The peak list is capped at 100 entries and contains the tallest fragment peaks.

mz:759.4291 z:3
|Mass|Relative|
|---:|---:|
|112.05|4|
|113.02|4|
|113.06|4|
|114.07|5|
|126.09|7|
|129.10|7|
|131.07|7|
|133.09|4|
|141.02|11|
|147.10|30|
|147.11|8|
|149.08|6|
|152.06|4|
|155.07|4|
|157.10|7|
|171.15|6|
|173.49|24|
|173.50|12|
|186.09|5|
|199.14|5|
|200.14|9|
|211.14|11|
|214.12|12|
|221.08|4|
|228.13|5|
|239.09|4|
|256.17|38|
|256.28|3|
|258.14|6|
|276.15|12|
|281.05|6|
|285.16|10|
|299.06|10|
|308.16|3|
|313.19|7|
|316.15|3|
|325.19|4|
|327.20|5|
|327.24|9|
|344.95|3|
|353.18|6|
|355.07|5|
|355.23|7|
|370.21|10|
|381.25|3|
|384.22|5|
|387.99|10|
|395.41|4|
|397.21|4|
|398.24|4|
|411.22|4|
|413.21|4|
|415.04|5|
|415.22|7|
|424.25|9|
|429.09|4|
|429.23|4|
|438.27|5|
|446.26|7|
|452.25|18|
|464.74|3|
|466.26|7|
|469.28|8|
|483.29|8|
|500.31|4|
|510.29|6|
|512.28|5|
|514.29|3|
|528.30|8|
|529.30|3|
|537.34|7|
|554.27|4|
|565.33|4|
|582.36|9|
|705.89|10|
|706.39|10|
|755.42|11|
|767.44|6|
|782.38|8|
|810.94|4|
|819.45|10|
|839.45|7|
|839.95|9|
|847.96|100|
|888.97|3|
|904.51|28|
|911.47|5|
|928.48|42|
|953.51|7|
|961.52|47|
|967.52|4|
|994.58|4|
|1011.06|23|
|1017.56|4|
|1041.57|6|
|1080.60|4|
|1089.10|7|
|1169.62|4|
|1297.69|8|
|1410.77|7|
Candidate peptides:
#1 VGVVNIGQVLQQIPNRDAVEK (99%)
Mods: none
Calculated mass: 2275.2648 Da
Explained intensity: 67%
Bonds covered: 16 of 20
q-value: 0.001
Observed mass: 2275.265 Da
Order not shown by the fragments: P14-D17, A18-V19
Fragment annotation: 129.10 (a2), 147.11 (y1), 157.10 (b2), 171.15 (int VV-CO), 186.09 (int GQ), 199.14 (int VV), 200.14 (int NI-CO), 211.14 (int IP), 214.12 (int VN), 228.13 (int NI), 256.17 (b3), 258.14 (y2-H2O), 276.15 (y2), 285.16 (int NIG), 313.19 (int VVN), 325.19 (int IPN), 327.20 (int VNI), 327.24 (a4), 355.23 (b4), 370.21 (int LQQ), 384.22 (int VNIG), 398.24 (int IGQV), 413.21 (int NIGQ), 429.23 (y4-NH3), 446.26 (y4), 452.25 (b5-NH3), 464.74 (y8++), 469.28 (b5), 483.29 (int LQQI), 512.28 (y9-H2O++), 554.27 (int PNRDA), 565.33 (b6-NH3), 582.36 (b6), 705.89 (y12++), 706.39 (y12++ 13C), 755.42 (y13++), 767.44 (b8), 810.94 (y14-NH3++), 819.45 (y14++), 839.45 (y15-NH3++), 839.95 (y15-NH3++ 13C), 847.96 (y15++), 904.51 (y16++), 928.48 (y8), 961.52 (y17++), 1011.06 (y18++), 1041.57 (y9), 1080.60 (y20-NH3++), 1089.10 (y20++), 1169.62 (y10), 1297.69 (y11), 1410.77 (y12)

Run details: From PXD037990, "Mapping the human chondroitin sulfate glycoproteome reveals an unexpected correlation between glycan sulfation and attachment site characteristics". Recorded for this sample: organism: Homo sapiens; material: urine; clinical group: healthy; extract: strong anion exchange enriched chondroitin sulfate glycopeptides. Digestion: trypsin. Data were collected with HCD fragmentation on Orbitrap Fusion.